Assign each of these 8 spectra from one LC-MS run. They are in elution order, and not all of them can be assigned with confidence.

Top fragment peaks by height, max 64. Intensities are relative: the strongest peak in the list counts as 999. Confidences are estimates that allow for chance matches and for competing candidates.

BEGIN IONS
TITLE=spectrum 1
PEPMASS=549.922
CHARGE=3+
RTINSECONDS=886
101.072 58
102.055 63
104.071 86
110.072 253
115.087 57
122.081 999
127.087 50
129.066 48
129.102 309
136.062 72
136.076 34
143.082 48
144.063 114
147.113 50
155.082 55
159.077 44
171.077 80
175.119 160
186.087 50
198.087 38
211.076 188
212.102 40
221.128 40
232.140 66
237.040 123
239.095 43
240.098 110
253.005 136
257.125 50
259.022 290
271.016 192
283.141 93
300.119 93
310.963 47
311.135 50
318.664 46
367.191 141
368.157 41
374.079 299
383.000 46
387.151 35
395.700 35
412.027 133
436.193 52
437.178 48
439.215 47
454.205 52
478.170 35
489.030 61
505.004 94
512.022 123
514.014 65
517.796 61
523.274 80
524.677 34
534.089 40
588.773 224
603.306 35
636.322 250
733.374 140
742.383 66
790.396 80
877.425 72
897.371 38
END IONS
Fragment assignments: 175.119 y1 +R, 232.140 y2 +G, 523.274 y5 +GPH, 636.322 y6 +P[+15.9949], 318.664 y6^2, 733.374 y7 +P, 367.191 y7^2, 790.396 y8 +G, 395.700 y8^2, 877.425 y9 +S, 439.215 y9^2, 588.773 y12^2 +P[+15.9949]GE, 186.087 b2 +QG, 257.125 b3 +A, 240.098 b3-NH3, 311.135 b4-NH3, 368.157 b5-NH3, 454.205 b6-H2O, 897.371 b11-H2O, 101.072 a1, 300.119 internal P[+15.9949]GE, 387.151 internal SP[+15.9949]GE, 102.055 immonium E, 110.072 immonium H
Suggested sequence: QGAAGSP[+15.9949]GESGPP[+15.9949]GPHGR - 0.70

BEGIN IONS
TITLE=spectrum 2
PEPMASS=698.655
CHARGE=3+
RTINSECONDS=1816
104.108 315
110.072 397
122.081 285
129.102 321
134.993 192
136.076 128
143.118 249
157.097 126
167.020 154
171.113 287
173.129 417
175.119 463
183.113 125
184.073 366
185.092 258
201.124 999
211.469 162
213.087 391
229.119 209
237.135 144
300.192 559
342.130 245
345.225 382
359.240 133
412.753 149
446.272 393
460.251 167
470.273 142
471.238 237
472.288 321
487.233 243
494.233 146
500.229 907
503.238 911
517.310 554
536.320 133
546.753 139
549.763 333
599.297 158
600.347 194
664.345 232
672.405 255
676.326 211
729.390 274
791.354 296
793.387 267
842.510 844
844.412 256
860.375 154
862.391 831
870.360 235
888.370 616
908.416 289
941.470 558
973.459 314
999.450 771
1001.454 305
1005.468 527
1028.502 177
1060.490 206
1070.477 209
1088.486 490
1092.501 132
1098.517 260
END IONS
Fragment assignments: 175.119 y1 +R, 359.240 y3 +AL, 446.272 y4 +S, 517.310 y5 +A, 664.345 y6 +M[+15.9949], 793.387 y7 +E, 908.416 y8 +D, 1005.468 y9 +P, 503.238 y9^2, 1092.501 y10 +S, 546.753 y10^2, 229.119 b2 +LD, 888.370 b8, 1001.454 b9 +I, 1088.486 b10 +S, 600.347 y6-CH4SO, 729.390 y7-CH4SO, 844.412 y8-CH4SO, 941.470 y9-CH4SO, 471.238 y9-CH4SO^2, 494.233 y9-H2O^2, 1028.502 y10-CH4SO, 870.360 b8-H2O, 1070.477 b10-H2O, 201.124 a2, 860.375 a8, 973.459 a9, 1060.490 a10, 342.130 internal PDE
Suggested sequence: LDEDRDGSISPDEM[+15.9949]ASALR isolated at M+1 - 0.99
PTMs: oxidation on M14
Explained intensity: 47%

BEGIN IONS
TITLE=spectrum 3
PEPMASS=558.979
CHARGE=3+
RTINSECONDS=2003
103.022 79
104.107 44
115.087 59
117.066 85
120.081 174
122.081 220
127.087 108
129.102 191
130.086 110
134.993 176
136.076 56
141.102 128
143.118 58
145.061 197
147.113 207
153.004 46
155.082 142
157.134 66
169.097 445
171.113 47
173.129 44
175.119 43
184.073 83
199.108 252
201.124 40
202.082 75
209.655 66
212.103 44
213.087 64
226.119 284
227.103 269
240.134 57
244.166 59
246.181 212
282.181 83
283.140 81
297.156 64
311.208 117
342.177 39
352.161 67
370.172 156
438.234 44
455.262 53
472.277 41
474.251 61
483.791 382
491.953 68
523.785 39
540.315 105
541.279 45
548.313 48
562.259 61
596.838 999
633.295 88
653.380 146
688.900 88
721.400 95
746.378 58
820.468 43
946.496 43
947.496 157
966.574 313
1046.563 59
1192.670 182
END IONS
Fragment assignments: 147.113 y1 +K, 246.181 y2 +V, 472.277 y4 +PE, 966.574 y8, 483.791 y8^2, 548.313 y9^2 +E, 1192.670 y10 +P, 596.838 y10^2, 653.380 y11^2 +I, 688.900 y12^2 +A, 491.953 y13^3 +P, 145.061 b2 +SG, 202.082 b3 +G, 370.172 b5 +PA, 129.102 y1-H2O, 130.086 y1-NH3, 184.073 b3-H2O, 352.161 b5-H2O, 117.066 a2, 342.177 a5, 127.087 internal GP-CO, 141.102 internal PA-CO, 155.082 internal GP, 169.097 internal PA, 199.108 internal PE-CO, 212.103 internal GGP, 226.119 internal QP, 227.103 internal PE, 282.181 internal PAI, 283.140 internal GGPA, 721.400 internal PEPIRQ
Suggested sequence: SGGPAIPEPIRQPEVK - 0.99
PTMs: none
Explained intensity: 70%

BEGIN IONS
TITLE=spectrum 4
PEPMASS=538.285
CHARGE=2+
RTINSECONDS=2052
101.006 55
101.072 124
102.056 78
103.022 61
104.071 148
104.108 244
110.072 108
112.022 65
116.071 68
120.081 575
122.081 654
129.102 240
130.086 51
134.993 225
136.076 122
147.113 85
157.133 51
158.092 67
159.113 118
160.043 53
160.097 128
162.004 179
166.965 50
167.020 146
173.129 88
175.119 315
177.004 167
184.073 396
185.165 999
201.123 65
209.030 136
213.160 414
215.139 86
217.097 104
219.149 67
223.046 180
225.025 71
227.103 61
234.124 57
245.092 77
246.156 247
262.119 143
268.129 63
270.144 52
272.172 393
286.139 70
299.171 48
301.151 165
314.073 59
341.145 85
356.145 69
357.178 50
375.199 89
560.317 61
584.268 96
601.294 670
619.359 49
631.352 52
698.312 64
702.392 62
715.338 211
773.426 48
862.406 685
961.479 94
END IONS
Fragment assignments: 175.119 y1 +R, 246.156 y2 +A, 375.199 y3 +E, 601.294 y5 +PE, 301.151 y5^2, 715.338 y6 +N, 862.406 y7 +F, 961.479 y8 +V, 213.160 b2 +IV, 158.092 y1-NH3, 584.268 y5-NH3, 698.312 y6-NH3, 185.165 a2, 227.103 internal PE, 234.124 internal FN-CO, 262.119 internal FN, 341.145 internal NPE, 356.145 internal PEE, 102.056 immonium E, 120.081 immonium F
Suggested sequence: IVFNPEEAR isolated at M+1 - 0.99
PTMs: none
Explained intensity: 49%

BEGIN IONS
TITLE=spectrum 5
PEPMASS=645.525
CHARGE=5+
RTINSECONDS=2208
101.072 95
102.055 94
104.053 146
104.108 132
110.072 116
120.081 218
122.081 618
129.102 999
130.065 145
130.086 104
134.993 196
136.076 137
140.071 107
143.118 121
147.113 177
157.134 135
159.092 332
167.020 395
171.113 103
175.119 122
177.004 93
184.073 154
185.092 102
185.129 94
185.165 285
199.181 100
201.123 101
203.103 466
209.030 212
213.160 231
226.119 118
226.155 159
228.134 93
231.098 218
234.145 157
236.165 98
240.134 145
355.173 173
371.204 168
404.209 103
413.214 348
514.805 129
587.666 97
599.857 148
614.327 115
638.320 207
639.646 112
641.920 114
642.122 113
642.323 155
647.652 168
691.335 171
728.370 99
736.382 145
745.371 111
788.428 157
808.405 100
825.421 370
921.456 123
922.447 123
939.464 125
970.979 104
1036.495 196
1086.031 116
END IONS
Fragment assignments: 147.113 y1 +K, 234.145 y2 +S, 371.204 y3 +H, 614.327 y5 +KD, 728.370 y6 +N, 825.421 y7 +P, 413.214 y7^2, 939.464 y8 +N, 808.405 y13^2, 231.098 b2 +TE, 745.371 b6, 970.979 b16^2, 647.652 b16^3, 1036.495 b17^2 +M, 691.335 b17^3, 1086.031 b18^2 +V, 129.102 y1-H2O, 130.086 y1-NH3, 404.209 y7-H2O^2, 921.456 y8-H2O, 922.447 y8-NH3, 203.103 a2, 641.920 p-NH3^5, 185.165 internal VI-CO, 213.160 internal VI, 226.119 internal PQ, 226.155 internal KP, 228.134 internal IN, 638.320 internal PDEAPK, 101.072 immonium Q, 102.055 immonium E, 104.053 immonium M, 110.072 immonium H, 120.081 immonium F, 159.092 immonium W, 642.122 p-NH3^5 isotope, 642.323 p-NH3^5 2nd isotope
Suggested sequence: TEKEEKPDEAPKPQFWMVINPNKDHSK isolated at M+1 - 0.95
PTMs: none
Explained intensity: 63%
Organism: Macrostomum lignano

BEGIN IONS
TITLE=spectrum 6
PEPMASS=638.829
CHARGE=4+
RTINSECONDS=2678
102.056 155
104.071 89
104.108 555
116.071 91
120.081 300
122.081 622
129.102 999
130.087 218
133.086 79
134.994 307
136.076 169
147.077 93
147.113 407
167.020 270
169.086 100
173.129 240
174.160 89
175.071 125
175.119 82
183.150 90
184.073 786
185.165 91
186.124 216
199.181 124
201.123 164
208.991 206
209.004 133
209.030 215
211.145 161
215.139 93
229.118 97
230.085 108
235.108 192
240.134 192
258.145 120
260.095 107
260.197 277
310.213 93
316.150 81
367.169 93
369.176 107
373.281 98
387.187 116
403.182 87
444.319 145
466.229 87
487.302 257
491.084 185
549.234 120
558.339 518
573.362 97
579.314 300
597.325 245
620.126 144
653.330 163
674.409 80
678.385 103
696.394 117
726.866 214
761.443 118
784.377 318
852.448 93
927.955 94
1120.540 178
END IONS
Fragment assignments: 147.113 y1 +K, 260.197 y2 +I, 373.281 y3 +L, 444.319 y4 +A, 573.362 y5 +E, 674.409 y6 +T, 761.443 y7 +S, 1120.540 y10 +DED, 653.330 y12^2 +GK, 726.866 y13^2 +F, 784.377 y14^2 +D, 927.955 y17^2 +SSI, 258.145 b2 +EK, 387.187 b3 +E, 597.325 b5 +PL, 696.394 b6 +V, 129.102 y1-H2O, 130.087 y1-NH3, 240.134 b2-H2O, 369.176 b3-H2O, 466.229 b4-H2O, 579.314 b5-H2O, 678.385 b6-H2O, 852.448 b8-H2O, 102.056 a1, 310.213 internal PLV, 316.150 internal SID, 403.182 internal SSID, 120.081 immonium F
Suggested sequence: EKEPLVSSIDFGKDEDSTEALIK isolated at M+2 - 0.99
PTMs: none
Explained intensity: 44%

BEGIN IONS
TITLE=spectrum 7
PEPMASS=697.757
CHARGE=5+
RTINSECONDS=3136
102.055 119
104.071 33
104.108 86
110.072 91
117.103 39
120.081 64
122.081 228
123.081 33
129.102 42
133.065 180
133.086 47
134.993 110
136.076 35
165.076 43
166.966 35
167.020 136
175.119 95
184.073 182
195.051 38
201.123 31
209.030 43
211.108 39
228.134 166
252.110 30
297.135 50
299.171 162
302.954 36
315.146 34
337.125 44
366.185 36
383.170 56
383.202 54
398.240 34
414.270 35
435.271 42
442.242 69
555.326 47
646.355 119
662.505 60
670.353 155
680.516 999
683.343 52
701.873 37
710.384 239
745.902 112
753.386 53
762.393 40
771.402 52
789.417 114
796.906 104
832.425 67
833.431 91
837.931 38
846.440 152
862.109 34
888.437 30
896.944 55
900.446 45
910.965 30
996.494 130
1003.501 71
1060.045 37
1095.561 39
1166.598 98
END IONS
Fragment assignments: 175.119 y1 +R, 435.271 y3 +FL, 646.355 y10^2, 710.384 y11^2 +Q, 745.902 y12^2 +A, 789.417 y13^2 +S, 846.440 y14^2 +N, 910.965 y15^2 +E, 1003.501 y17^2 +NA, 1060.045 y18^2 +I, 862.109 y22^3, 442.242 b4, 555.326 b5 +L, 670.353 b6 +D, 771.402 b7 +T, 900.446 b8 +E, 683.343 b12^2, 796.906 b14^2 +IN, 832.425 b15^2 +A, 896.944 b16^2 +E, 701.873 y11-NH3^2, 837.931 y14-NH3^2, 753.386 b7-H2O, 888.437 b16-NH3^2, 299.171 internal INA, 102.055 immonium E, 110.072 immonium H, 120.081 immonium F
Suggested sequence: LRGDLDTETLNHINAENSAQSLREELEFLR isolated at M+1 - 0.99
PTMs: none
Explained intensity: 40%

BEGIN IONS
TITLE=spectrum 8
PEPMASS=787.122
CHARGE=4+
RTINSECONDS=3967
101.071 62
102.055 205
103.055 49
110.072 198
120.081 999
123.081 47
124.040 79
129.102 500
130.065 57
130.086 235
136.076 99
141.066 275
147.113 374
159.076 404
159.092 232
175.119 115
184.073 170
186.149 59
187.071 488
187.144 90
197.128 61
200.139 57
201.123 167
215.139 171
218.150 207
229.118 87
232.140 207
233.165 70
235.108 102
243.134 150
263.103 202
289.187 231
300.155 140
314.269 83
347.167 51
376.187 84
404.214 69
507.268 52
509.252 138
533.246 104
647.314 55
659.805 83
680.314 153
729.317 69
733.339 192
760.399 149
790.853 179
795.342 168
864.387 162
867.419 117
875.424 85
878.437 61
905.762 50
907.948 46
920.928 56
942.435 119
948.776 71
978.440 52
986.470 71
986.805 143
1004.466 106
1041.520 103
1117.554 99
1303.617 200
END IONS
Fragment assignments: 147.113 y1 +K, 218.150 y2 +A, 289.187 y3 +A, 404.214 y4 +D, 509.252 y10^2, 659.805 y12^2 +WD, 733.339 y13^2 +F, 790.853 y14^2 +D, 864.387 y15^2 +F, 920.928 y16^2 +L, 978.440 y17^2 +D, 867.419 y22^3, 905.762 y23^3 +D, 948.776 y24^3 +E, 986.470 y25^3 +I, 187.071 b2 +GE, 300.155 b3 +I, 1041.520 b9, 1303.617 b11 +FD, 129.102 y1-H2O, 130.086 y1-NH3, 200.139 y2-H2O, 201.123 y2-NH3, 159.076 a2, 215.139 internal EI-CO, 229.118 internal DI, 235.108 internal FD-CO, 243.134 internal EI, 263.103 internal FD, 376.187 internal EVF, 102.055 immonium E, 120.081 immonium F, 159.092 immonium W, 986.805 y25^3 isotope
Suggested sequence: GEIEDIREVFDLFDFWDGRDGEVDAAK isolated at M+2 - 0.99
PTMs: none
Explained intensity: 69%

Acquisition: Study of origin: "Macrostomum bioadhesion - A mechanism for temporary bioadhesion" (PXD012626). The analysed material came from Macrostomum lignano. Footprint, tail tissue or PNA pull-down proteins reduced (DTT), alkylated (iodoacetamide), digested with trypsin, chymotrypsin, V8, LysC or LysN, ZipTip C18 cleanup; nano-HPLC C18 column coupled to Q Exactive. Sample details: strain: DV1. The digesting enzyme was trypsin. The instrument was Q Exactive, and the fragmentation method was HCD.